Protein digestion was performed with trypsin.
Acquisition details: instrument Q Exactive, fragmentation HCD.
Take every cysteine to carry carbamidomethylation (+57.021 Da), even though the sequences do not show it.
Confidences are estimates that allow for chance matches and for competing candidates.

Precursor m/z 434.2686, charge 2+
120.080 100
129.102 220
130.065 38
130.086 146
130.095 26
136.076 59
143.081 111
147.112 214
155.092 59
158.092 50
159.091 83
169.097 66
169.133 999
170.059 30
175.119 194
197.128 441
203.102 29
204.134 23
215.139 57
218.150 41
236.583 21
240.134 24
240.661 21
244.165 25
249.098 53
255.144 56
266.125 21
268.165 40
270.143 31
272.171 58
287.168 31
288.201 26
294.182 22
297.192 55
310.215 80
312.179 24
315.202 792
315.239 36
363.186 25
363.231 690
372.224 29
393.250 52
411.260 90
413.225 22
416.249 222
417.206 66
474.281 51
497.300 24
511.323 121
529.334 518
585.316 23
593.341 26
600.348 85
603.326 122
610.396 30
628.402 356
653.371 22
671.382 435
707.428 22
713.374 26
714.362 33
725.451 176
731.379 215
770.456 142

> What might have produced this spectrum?
AAPVLTPAK, probability 99%

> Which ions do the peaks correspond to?
ion	m/z
internal-PV-CO	169.133
y3	315.202
y7(2+)	363.231
y5	529.334
internal-PV	197.128
y6	628.402
y4	416.249
y1-H2O	129.102
y1	147.112
y7	725.451
y1-NH3	130.086
y5-H2O	511.323
b2	143.081
internal-PVLT	411.260
internal-PVL	310.215
internal-AP	169.097
internal-LT	215.139
y3-H2O	297.192
y2	218.150
internal-APV	268.165
internal-TPA	270.143
y6-H2O	610.396
b3	240.134

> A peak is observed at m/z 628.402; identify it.
m/z 628.402 is due to y6, that is, the last 6 residues (VLTPAK), charge 1+.

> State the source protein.
Dolichyl-diphosphooligosaccharide--protein glycosyltransferase subunit KCP2 (KRTCAP2, Q8N6L1), residues 119 to 127.

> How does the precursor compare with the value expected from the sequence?
The m/z should be 434.2686 in theory, so the error is +0.1 ppm.